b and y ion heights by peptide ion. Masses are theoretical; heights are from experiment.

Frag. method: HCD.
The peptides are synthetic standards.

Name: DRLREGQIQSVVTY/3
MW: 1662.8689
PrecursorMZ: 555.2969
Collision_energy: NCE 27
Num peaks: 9
182.08 39 y1
283.13 45 y2
382.20 1 y3
484.77 1 b8 2+
548.80 4 b9 2+
592.31 14 b10 2+
641.85 53 b11 2+
691.38 100 b12 2+
741.90 44 b13 2+

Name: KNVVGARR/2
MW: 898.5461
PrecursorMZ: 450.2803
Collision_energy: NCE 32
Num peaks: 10
175.12 100 y1
329.21 13 y6 2+
342.21 15 b3
386.23 36 y7 2+
441.28 29 b4
459.28 31 y4
558.35 42 y5
657.42 27 y6
725.44 16 b7
771.46 26 y7

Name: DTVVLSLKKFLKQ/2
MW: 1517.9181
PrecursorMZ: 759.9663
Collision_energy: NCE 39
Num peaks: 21
147.08 43 y1
217.08 74 b2
275.17 38 y2
316.15 100 b3
388.26 10 y3
396.26 2 y6 2+
415.22 45 b4
496.32 5 y8 2+
528.30 7 b5
535.32 12 y4
552.86 10 y9 2+
602.39 5 y10 2+
615.33 5 b6
663.42 26 y5
791.51 17 y6
904.60 7 y7
984.61 2 b9
991.63 24 y8
1104.71 17 y9
1131.68 5 b10
1203.78 7 y10

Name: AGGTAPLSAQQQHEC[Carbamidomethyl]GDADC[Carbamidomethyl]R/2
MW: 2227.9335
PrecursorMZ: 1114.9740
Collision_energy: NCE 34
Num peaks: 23
175.12 4 y1
287.14 12 b4
335.15 100 y2
358.17 7 b5
450.18 8 y3
521.21 37 y4
568.31 2 b7
636.24 2 y5
693.26 11 y6
787.81 9 y13 2+
831.32 16 y14 2+
853.29 29 y7
936.39 78 y16 2+
971.91 12 y17 2+
982.34 27 y8
1050.94 3 y19 2+
1119.39 44 y9
1375.51 21 y11
1503.57 11 y12
1574.61 11 y13
1661.64 16 y14
1871.78 19 y16
1894.80 3 b19